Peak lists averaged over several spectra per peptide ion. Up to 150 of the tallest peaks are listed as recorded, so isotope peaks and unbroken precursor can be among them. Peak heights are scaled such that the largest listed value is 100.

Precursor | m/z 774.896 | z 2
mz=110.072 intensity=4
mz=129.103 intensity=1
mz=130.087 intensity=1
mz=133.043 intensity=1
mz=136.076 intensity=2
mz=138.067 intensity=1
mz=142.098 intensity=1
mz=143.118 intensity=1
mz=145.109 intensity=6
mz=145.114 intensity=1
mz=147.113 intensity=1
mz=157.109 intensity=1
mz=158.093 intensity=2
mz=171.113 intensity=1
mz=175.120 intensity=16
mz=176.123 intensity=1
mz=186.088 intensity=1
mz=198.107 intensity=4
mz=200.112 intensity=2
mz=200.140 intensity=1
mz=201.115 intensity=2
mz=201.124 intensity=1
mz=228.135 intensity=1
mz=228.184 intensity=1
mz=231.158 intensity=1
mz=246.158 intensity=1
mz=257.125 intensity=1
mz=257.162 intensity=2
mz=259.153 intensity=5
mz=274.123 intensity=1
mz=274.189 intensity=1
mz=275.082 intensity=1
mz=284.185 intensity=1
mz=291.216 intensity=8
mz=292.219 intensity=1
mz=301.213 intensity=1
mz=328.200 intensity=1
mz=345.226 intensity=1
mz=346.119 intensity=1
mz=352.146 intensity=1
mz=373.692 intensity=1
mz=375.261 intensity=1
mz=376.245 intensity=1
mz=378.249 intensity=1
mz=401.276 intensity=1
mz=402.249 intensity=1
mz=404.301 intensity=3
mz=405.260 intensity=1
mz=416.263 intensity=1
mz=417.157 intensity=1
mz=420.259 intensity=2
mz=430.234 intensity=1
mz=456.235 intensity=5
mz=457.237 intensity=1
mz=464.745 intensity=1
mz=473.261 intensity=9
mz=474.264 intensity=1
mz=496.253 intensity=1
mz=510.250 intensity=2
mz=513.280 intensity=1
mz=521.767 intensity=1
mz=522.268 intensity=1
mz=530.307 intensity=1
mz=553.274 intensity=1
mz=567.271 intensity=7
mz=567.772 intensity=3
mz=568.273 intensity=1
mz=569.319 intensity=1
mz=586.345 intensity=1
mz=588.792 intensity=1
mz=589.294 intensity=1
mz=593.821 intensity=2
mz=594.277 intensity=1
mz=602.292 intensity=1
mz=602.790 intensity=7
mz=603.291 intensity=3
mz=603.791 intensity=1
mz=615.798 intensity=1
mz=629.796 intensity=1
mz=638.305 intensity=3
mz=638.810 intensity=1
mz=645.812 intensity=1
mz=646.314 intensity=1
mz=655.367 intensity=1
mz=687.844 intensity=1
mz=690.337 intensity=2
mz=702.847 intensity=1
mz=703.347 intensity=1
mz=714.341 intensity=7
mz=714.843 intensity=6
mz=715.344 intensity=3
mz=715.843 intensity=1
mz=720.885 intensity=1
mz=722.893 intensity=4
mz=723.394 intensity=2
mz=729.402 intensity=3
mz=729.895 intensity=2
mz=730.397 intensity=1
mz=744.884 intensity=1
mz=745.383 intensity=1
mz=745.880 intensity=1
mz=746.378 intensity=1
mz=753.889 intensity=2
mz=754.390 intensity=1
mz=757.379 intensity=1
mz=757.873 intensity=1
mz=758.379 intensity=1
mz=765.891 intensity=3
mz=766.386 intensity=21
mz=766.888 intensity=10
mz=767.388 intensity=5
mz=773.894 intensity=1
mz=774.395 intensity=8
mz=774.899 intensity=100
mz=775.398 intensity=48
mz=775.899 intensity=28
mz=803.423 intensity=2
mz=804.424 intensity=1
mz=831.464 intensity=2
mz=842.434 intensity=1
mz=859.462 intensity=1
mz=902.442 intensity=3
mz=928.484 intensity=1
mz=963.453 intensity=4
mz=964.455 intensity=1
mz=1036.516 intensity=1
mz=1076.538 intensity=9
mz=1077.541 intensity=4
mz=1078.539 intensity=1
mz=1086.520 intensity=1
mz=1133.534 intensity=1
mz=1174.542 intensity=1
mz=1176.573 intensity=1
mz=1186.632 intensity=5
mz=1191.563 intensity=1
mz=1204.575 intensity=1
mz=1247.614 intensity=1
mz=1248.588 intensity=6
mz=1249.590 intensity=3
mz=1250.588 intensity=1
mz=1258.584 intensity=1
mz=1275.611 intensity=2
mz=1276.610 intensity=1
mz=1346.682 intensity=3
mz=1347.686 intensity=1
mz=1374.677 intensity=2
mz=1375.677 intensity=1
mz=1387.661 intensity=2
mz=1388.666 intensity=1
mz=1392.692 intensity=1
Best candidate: [+144.1021]-RGDIC[+57.0215]IC[+57.0215]NAAVR (firm, 99%)
Source protein: Purine nucleoside phosphorylase (PNP, Q8I3X4) | Protein positions: 102-113
Labelled peaks:
  133.043 imm C(cam)
  143.118 internal-AV-CO
  145.109 tag ion
  157.109 y1-H2O
  158.093 y1-NH3
  171.113 internal-AV
  175.120 y1
  176.123 y1 isotope
  186.088 internal-NA
  257.125 internal-NAA
  257.162 y2-NH3
  274.123 internal-IC[+57.0215]
  274.189 y2
  275.082 internal-C[+57.0215]N
  301.213 b1
  328.200 y3-NH3
  345.226 y3
  346.119 internal-C[+57.0215]NA
  416.263 y4
  417.157 internal-C[+57.0215]NAA
  430.234 b6^2+
  456.235 b3-NH3
  457.237 b3-NH3 isotope
  473.261 b3
  474.264 b3 isotope
  510.250 b7^2+
  513.280 y5-NH3
  530.307 y5
  567.271 b8^2+
  567.772 b8^2+ isotope
  568.273 b8^2+ 2nd isotope
  569.319 b4-NH3
  586.345 b4
  594.277 b9-NH3^2+
  602.790 b9^2+
  603.291 b9^2+ isotope
  603.791 b9^2+ 2nd isotope
  615.798 y11-H2O^2+
  629.796 b10-NH3^2+
  638.305 b10^2+
  638.810 b10^2+ isotope
  687.844 b11^2+
  690.337 y6
  765.891 prec-H2O^2+
  766.386 prec-NH3^2+
  766.888 prec-NH3^2+ isotope
  767.388 prec-NH3^2+ 2nd isotope
  774.899 prec^2+
  775.398 prec^2+ isotope
  775.899 prec^2+ 2nd isotope
  803.423 y7
  804.424 y7 isotope
  831.464 a6
  842.434 b6-NH3
  859.462 b6
  963.453 y8
  964.455 y8 isotope
  1076.538 y9
  1077.541 y9 isotope
  1078.539 y9 2nd isotope
  1133.534 b8
  1174.542 y10-NH3
  1176.573 a9
  1191.563 y10
  1204.575 b9
  1247.614 a10
  1248.588 y11
  1249.590 y11 isotope
  1250.588 y11 2nd isotope
  1258.584 b10-NH3
  1275.611 b10
  1276.610 b10 isotope
  1346.682 a11
  1347.686 a11 isotope
  1374.677 b11
  1375.677 b11 isotope

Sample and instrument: Sample: Plasmodium falciparum. Precursors were fragmented using HCD.